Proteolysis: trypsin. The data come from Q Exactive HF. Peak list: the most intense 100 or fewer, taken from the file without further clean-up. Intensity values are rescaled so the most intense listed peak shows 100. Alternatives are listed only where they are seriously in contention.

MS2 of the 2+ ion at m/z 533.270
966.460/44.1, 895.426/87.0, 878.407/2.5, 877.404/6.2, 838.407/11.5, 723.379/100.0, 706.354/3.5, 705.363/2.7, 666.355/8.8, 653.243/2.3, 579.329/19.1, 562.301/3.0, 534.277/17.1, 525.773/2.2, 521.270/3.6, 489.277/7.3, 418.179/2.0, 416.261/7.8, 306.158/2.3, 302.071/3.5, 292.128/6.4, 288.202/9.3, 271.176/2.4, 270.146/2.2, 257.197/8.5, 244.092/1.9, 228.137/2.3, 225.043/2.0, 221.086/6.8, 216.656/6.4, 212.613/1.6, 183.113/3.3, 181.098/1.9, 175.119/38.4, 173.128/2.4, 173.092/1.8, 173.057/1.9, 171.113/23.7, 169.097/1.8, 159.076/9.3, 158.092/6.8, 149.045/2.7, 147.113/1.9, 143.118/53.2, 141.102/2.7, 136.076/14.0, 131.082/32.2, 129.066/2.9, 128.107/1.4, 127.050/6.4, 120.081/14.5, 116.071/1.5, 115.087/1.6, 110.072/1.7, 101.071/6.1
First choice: VAGDGSYQLR (confidence 0.99)
Modified residues: none; Chemical formula: C45H72N14O16; Theoretical neutral mass: 1064.5251 Da; Backbone bonds with an ion: 9 of 9; Precursor neutral mass: 1064.525 Da; Stretches of unproven order: none
Peak labels: 175.119: y1; 288.202: y2; 416.261: y3; 579.329: y4; 666.355: y5; 723.379: y6; 838.407: y7; 895.426: y8; 966.460: y9; 171.113: b2; 228.137: b3; 158.092: y1-NH3; 271.176: y2-NH3; 562.301: y4-NH3; 705.363: y6-H2O; 706.354: y6-NH3; 877.404: y8-H2O; 143.118: a2; 129.066: int. AG; 173.057: int. GD; 244.092: int. AGD; 292.128: int. YQ; 101.071: immonium Q; 136.076: immonium Y; 878.407: y8-H2O iso1